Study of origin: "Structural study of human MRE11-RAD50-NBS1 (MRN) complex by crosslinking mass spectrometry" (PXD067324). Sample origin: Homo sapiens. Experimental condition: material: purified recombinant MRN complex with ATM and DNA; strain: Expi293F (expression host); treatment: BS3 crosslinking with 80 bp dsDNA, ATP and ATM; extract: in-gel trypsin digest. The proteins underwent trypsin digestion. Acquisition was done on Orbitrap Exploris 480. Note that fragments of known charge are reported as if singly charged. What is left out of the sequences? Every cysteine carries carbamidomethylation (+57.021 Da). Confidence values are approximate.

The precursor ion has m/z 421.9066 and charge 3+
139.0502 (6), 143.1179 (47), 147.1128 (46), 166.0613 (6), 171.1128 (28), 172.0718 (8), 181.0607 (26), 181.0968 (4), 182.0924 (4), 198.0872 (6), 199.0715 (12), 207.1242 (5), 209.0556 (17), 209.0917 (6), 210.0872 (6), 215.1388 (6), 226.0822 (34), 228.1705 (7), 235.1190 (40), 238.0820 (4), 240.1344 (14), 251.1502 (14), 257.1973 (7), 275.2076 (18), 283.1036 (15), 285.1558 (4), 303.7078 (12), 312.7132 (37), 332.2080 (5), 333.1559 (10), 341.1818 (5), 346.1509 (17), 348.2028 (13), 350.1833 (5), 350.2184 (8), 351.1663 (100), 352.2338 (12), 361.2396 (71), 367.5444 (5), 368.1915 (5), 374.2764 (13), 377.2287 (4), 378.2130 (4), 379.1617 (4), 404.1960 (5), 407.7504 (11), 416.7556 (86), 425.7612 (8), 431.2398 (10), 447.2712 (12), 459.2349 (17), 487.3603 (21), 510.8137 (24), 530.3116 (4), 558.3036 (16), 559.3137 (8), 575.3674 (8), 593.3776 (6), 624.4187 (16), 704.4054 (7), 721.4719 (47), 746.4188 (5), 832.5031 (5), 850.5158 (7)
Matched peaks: internal GL-CO at 143.1179; y1 at 147.1128; internal GL at 171.1128; internal NG at 172.0718; internal PH-CO at 207.1242; b2-H2O at 226.0822; internal VK at 228.1705; internal PH at 235.1190; internal HL at 251.1502; y2-H2O at 257.1973; y2 at 275.2076; b3-H2O at 283.1036; internal NGL at 285.1558; y5++ at 312.7132; internal PHL at 348.2028; internal HLV at 350.2184; y6++ at 361.2396; y3 at 374.2764; y7-H2O++ at 416.7556; y7++ at 425.7612; internal PHLV at 447.2712; y4 at 487.3603; y9++ at 510.8137; internal PHLVK at 575.3674; y5 at 624.4187; y6 at 721.4719; y7-H2O at 832.5031; y7 at 850.5158
Assignment: ENGLEPHLVKK (prob. 99%)
Explained intensity: 62%
Source protein: Serine-protein kinase ATM (ATM, Q13315)
Species: Homo sapiens
Residues the ladder does not order: E1-N2, G3-L4